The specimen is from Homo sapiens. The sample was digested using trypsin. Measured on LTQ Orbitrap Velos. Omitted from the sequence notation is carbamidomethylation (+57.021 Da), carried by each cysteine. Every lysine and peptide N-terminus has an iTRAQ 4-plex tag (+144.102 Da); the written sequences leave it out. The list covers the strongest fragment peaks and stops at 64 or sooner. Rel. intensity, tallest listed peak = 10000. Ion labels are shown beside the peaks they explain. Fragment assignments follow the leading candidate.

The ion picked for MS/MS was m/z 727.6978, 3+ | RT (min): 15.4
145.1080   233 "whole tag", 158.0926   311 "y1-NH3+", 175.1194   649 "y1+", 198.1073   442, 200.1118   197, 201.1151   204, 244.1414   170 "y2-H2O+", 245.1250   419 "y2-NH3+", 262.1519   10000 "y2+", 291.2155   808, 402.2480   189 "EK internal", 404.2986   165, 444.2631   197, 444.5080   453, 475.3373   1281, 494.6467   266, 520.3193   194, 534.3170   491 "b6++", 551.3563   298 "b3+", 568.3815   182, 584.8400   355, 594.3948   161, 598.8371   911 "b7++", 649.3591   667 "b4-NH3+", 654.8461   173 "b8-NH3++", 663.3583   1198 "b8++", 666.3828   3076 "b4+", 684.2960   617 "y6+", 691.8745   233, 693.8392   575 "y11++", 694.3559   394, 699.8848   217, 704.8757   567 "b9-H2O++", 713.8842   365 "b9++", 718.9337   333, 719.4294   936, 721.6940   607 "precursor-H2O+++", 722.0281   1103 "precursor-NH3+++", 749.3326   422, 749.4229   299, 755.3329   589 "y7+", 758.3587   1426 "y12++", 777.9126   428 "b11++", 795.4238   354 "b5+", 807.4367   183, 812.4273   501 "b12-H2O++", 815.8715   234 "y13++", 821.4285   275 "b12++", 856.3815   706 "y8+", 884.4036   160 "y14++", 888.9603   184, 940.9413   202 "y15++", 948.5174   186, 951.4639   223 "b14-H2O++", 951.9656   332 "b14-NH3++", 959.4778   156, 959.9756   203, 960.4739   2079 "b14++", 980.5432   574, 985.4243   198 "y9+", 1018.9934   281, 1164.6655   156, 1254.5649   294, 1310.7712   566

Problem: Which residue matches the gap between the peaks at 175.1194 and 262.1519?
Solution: Peak-to-peak difference 87.0325; matches serine (S), residue mass 87.0320.

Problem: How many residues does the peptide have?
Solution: Its length is 16 residues.

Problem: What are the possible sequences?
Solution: RLHDEKEETAGSYDSR (confident, 99%)

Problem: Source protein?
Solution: Protein diaphanous homolog 1 (DIAPH1, O60610), residues 197 to 212.

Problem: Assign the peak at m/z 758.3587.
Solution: The ion y12++ gives the peak at m/z 758.3587; it corresponds to the last 12 residues (EKEETAGSYDSR), charge 2+.